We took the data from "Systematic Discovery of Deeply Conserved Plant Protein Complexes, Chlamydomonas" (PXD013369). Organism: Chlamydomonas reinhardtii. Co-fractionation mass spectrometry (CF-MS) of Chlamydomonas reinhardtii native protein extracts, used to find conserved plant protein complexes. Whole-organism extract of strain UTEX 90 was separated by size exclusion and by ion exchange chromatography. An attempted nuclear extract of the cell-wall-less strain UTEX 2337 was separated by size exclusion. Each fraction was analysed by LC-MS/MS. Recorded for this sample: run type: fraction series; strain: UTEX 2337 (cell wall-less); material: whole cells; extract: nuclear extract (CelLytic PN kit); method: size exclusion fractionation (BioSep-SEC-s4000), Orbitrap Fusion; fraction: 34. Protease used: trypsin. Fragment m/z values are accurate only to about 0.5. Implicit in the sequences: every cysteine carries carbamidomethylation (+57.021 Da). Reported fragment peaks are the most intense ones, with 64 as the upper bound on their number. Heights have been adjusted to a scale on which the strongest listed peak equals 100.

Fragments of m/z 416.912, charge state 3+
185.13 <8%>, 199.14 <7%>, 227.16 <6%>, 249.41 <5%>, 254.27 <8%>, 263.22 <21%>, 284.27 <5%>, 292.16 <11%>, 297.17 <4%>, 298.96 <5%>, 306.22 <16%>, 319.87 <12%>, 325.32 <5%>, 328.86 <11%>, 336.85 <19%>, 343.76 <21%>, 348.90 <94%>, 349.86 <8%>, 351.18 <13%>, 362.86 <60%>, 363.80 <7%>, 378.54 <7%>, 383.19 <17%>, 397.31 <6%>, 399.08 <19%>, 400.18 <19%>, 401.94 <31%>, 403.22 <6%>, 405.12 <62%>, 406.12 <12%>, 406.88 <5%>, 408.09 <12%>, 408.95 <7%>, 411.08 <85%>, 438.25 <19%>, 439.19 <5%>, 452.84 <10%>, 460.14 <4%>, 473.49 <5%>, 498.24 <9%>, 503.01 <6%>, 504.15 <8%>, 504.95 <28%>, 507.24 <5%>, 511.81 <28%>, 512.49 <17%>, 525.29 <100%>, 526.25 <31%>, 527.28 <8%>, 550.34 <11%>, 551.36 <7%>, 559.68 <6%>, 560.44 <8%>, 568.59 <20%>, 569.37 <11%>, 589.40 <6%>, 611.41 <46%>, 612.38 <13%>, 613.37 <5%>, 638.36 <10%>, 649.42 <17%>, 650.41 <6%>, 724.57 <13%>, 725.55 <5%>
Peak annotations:
525.29  y5
411.08  precursor-H2O+++
362.86  b6++
611.41  b5
526.25  y5 isotope
511.81  y9++
263.22  y5++
568.59  y10++
438.25  y4
383.19  b3
306.22  b5++
612.38  b5 isotope
351.18  y3
724.57  b6
319.87  y6++
638.36  y6
498.24  b4
227.16  b2
439.19  y4 isotope
725.55  b6 isotope
507.24  y5-H2O
Ranked matches:
1. IIRDLLSSGFK	high
PTMs: none; Theoretical neutral mass: 1247.7238 Da; Intensity explained: 49%; Bonds covered: 8 of 10; Taxon: Chlamydomonas reinhardtii; Order not fixed by the main ion series: G9-K11